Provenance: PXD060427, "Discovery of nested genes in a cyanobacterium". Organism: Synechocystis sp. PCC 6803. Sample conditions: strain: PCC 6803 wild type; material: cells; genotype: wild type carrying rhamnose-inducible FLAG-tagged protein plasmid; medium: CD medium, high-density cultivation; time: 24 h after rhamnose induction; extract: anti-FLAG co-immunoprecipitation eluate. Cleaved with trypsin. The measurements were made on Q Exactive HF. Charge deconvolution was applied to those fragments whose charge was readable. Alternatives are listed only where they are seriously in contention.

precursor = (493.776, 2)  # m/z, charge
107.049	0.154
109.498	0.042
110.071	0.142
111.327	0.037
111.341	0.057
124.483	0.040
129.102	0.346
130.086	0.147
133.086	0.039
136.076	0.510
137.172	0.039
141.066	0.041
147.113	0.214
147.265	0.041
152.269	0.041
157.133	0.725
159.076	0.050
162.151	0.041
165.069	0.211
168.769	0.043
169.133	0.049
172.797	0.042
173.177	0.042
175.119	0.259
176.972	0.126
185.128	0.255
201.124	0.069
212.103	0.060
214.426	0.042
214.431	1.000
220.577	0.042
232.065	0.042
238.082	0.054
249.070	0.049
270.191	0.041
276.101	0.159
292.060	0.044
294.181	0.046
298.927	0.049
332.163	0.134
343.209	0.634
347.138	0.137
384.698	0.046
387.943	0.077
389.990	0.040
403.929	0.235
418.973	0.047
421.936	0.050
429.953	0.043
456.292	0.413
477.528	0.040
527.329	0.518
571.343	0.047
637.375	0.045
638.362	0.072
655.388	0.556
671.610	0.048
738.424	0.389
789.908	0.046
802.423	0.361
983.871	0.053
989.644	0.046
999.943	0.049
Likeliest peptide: AIM[+15.9949]QALPAR
Confidence: 99%
Mods: oxidation on M3
Molecular formula: C42H75N13O12S
Bond coverage: 6 of 8
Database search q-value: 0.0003
From protein: Polyribonucleotide nucleotidyltransferase (pnp, P72659)
Protein positions: 533-541
Measured neutral mass: 985.537 Da
Ions assigned:
  157.133 a2
  175.119 y1
  185.128 b2
  276.101 int M[+15.9949]Q
  332.163 b3
  343.209 y3
  347.138 int M[+15.9949]QA
  456.292 y4
  527.329 y5
  638.362 y6-NH3
  655.388 y6
  738.424 y7-CH4SO
  802.423 y7